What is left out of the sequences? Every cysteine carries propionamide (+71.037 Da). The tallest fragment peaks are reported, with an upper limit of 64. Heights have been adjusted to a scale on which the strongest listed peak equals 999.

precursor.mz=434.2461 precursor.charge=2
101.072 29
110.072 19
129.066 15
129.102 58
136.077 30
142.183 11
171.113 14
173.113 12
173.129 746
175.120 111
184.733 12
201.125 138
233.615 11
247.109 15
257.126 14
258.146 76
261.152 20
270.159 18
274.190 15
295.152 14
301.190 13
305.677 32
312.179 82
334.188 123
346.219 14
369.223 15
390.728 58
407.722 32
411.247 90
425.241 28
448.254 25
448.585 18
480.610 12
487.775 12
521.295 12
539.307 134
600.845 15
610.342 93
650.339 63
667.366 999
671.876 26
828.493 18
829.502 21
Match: SLQVHGAR (prob. 90%)
Calculated mass: 866.4722 Da | Error: +6.2 ppm | Intensity explained: 75% | Bonds covered: 4 of 7 | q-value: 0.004 | From protein: Selenocysteine-specific elongation factor (selB, A0A6N7IPV8) | Position in protein: 225-232 | Measured neutral mass: 866.478 Da
Fragment ions: 175.120 [y(1)], 539.307 [y(5)], 270.159 [y(5)++], 667.366 [y(6)], 334.188 [y(6)++], 390.728 [y(7)++], 201.125 [b(2)], 650.339 [y(6)-NH3], 173.129 [a(2)], 301.190 [a(3)], 425.241 [precursor-H2O++], 129.066 [internal GA], 101.072 [imm(Q)], 110.072 [imm(H)]

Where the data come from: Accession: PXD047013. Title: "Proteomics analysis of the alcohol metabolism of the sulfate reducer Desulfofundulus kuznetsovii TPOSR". Organism: Desulfofundulus sp. TPOSR. Sample conditions: strain: TPOSR (DSM 110707); genome: GCF_011393055.1; material: cells; treatment: lactate (20 mM) as electron donor; time: mid-exponential phase. Enzyme: trypsin. Instrument: Orbitrap Exploris 480; fragmentation: HCD.